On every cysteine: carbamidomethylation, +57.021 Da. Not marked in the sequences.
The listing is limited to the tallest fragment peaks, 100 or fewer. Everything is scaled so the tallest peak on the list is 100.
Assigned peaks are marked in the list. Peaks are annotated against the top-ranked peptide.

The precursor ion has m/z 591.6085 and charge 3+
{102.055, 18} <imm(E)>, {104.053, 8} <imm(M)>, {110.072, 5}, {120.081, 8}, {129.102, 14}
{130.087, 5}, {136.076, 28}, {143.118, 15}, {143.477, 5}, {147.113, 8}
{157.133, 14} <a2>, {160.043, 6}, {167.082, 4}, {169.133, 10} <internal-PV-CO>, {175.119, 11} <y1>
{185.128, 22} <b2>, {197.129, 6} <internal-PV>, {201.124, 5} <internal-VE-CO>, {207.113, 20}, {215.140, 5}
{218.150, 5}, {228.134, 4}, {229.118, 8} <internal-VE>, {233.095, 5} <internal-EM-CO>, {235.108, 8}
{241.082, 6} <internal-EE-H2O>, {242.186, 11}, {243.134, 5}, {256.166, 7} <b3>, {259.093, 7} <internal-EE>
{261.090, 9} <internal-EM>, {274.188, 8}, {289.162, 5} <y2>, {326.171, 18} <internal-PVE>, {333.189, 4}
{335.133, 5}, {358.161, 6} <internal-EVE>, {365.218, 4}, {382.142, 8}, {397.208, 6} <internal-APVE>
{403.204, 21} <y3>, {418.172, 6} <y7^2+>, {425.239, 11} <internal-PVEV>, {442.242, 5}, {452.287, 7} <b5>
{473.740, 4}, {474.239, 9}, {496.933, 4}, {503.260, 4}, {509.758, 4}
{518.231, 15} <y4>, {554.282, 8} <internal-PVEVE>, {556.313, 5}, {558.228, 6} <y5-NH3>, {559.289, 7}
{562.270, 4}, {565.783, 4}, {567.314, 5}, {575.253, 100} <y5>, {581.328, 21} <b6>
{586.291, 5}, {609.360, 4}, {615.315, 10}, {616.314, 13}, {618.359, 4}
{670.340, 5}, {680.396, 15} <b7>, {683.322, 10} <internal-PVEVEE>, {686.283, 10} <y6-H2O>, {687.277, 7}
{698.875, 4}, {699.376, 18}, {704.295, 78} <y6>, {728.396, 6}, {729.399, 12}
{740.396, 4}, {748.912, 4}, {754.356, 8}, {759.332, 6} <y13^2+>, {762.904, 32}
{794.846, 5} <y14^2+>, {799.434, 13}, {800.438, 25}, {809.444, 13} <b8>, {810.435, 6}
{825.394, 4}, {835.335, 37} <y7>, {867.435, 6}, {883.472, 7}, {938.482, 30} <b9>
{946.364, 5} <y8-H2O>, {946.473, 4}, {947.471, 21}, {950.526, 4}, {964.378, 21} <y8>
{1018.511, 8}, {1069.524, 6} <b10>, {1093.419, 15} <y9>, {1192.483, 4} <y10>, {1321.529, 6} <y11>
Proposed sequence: LAAPVEVEEMEGDNNR 99%
Modifications: none
Molecular formula: C72H117N21O29S
Theoretical neutral mass: 1771.8047 Da
Precursor mass error: -0.6 ppm
Source protein: Condensin complex subunit dpy-26 (dpy-26, G5EGE9)
Measured neutral mass: 1771.804 Da

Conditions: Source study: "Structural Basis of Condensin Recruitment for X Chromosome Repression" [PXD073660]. Biological source: Caenorhabditis elegans. Experimental condition: treatment: BS3 cross-linking; dose: 0.5 mM BS3; extract: in-gel trypsin digest of cross-linked bands. The protease used was trypsin. Spectra from Orbitrap Ascend.